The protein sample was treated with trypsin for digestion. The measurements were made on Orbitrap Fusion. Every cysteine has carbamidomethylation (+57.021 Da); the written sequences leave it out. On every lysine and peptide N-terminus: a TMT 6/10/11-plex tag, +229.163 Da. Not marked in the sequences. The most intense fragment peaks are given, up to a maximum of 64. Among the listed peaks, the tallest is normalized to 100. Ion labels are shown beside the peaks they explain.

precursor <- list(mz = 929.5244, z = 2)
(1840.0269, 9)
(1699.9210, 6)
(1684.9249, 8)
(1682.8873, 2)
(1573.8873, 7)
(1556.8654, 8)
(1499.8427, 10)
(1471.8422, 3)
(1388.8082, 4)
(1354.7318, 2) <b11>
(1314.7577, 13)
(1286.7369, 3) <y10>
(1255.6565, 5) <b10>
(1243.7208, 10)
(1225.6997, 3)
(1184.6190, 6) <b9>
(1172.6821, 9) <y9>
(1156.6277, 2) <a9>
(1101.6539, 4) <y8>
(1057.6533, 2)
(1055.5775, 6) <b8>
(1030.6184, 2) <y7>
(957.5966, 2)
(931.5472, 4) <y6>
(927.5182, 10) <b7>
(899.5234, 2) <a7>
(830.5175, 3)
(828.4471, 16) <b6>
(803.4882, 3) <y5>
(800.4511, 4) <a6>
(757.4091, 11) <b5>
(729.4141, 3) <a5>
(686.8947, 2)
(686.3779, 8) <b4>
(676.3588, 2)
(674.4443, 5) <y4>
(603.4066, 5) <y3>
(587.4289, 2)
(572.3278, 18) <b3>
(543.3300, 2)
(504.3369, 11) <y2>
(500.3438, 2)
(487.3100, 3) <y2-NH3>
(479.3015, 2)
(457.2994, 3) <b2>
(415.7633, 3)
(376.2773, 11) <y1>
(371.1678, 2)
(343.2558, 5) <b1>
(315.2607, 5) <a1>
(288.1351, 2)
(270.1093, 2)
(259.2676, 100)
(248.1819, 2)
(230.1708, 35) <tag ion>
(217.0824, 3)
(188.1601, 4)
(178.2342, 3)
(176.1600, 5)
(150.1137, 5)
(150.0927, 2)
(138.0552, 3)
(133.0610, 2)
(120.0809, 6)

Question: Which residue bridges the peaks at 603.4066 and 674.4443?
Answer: The spacing comes out at 71.0377. That corresponds to alanine (A), residue mass 71.0371.

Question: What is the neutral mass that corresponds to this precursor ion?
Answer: Computed: 1857.034 Da. Method: (m/z − 1.00728) × 2.

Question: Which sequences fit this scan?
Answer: LNDNAAVQEAVQK
Estimated confidence: 99%

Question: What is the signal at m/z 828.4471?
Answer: Identity of m/z 828.4471: b6 - the first 6 residues (LNDNAA), charge 1+.

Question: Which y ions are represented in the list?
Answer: y1, y2, y3, y4, y5, y6, y7, y8, y9 and y10.